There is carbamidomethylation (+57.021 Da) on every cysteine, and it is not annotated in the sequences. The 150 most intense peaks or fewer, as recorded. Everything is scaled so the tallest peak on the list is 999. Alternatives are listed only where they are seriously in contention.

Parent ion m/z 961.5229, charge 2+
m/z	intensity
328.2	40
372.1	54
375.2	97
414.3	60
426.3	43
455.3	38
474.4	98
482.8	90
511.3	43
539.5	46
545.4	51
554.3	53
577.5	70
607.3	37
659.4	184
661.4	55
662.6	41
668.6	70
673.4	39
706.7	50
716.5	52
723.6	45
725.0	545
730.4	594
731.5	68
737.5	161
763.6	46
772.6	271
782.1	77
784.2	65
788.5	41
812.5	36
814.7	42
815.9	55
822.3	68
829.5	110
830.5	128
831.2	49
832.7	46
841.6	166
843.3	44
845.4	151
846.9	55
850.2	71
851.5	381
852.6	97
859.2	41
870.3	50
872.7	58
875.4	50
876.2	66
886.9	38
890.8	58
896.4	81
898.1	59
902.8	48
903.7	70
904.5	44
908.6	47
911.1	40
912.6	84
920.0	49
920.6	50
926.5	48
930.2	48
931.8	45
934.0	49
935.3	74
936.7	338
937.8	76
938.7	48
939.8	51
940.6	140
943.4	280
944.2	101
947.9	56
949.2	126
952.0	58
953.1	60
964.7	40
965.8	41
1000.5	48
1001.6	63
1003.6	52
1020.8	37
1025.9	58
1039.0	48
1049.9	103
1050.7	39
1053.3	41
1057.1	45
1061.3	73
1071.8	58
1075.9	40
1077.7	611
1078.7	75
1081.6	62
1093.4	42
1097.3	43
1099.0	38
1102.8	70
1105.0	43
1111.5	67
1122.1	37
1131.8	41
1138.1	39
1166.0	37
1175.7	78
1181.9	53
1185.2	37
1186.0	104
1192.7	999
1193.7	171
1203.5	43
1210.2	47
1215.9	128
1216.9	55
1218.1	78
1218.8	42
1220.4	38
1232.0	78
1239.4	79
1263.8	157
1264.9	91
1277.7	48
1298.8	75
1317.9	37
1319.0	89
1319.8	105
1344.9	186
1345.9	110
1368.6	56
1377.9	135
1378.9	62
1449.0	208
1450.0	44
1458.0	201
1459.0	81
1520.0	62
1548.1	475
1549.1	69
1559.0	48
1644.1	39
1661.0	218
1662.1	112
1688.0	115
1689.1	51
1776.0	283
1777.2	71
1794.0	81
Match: (-17.03)-QENRLLNIIDANAVLDK (99%)
PTMs: cyclisation to pyroglutamate on the N-terminus
Elemental formula: C83H140N24O28
Error: +2.3 ppm
Bond coverage: 14 of 16
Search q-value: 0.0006
Source protein: Chemotaxis protein CheW (cheW, P39802)
Location: 129-145
Order not fixed by the main ion series: Q1-E2, N3-R4
Ions assigned:
- y3, 375.2
- y4, 474.4
- b4, 511.3
- y5, 545.4
- b5-NH3, 607.3
- y6, 659.4
- b13++, 725.0
- y7, 730.4
- y7 isotope, 731.5
- b6, 737.5
- y15++, 841.6
- y8, 845.4
- b7, 851.5
- b7 isotope, 852.6
- y9-H2O, 940.6
- b8, 964.7
- b9, 1077.7
- b9 isotope, 1078.7
- b10-NH3, 1175.7
- b10, 1192.7
- b10 isotope, 1193.7
- b11, 1263.8
- b11 isotope, 1264.9
- y12, 1298.8
- b12, 1377.9
- b12 isotope, 1378.9
- b13, 1449.0
- b13 isotope, 1450.0
- b14, 1548.1
- b14 isotope, 1549.1
- b15, 1661.0
- b15 isotope, 1662.1
- b16, 1776.0
- b16 isotope, 1777.2
- y16-NH3, 1794.0

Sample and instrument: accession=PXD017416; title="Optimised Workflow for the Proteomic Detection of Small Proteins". The biological material was derived from Bacillus subtilis subsp. subtilis str. 168. Sample details: strain: 168 trp+; material: cells (intracellular proteins); extract: Lys-C digest; method: LTQ Orbitrap Elite, CID. Method used for fragmentation: CID. Fragments were measured at unit resolution, so match them within 0.5 m/z.